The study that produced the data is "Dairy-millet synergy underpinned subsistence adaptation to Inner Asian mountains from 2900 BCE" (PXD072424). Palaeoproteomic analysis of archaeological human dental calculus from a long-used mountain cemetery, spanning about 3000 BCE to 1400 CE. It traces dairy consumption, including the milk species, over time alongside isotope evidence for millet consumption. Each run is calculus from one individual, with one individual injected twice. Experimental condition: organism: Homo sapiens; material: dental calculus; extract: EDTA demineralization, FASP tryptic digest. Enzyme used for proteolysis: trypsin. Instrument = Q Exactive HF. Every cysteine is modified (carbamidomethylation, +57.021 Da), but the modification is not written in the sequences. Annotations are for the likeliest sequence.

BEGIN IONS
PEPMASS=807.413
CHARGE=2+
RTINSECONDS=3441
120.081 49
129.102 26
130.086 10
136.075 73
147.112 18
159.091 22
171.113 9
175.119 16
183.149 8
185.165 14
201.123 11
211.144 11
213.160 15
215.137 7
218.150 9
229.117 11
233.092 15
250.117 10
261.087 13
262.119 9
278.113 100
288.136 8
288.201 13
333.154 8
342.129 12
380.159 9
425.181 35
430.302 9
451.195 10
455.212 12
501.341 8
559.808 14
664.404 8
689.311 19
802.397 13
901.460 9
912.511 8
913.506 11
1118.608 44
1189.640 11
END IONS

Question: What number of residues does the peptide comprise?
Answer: Residues: 14.

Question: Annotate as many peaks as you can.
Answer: 147.11 = y1, 218.15 = y2, 430.30 = y4, 501.34 = y5, 664.40 = y6, 1118.61 = y10, 559.81 = y10++, 1189.64 = y11, 278.11 = b2, 425.18 = b3, 129.10 = y1-H2O, 130.09 = y1-NH3, 201.12 = y2-NH3, 261.09 = b2-NH3, 250.12 = a2, 171.11 = int(VA), 185.17 = int(LV-CO), 213.16 = int(LV), 229.12 = int(N(deam)I), 262.12 = int(NF), 333.15 = int(NFA), 342.13 = int(PEN(deam)), 455.21 = int(PEN(deam)I), 689.31 = int(PEN(deam)IYA), 120.08 = Imm-F, 136.08 = Imm-Y

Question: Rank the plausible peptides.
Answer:
* YNFAPEN(deam)IYALVAK [probable]

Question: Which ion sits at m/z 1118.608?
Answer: m/z 1118.608 is due to y10, that is, the last 10 residues (PENIYALVAK), charge 1+.

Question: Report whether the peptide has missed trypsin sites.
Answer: No, none.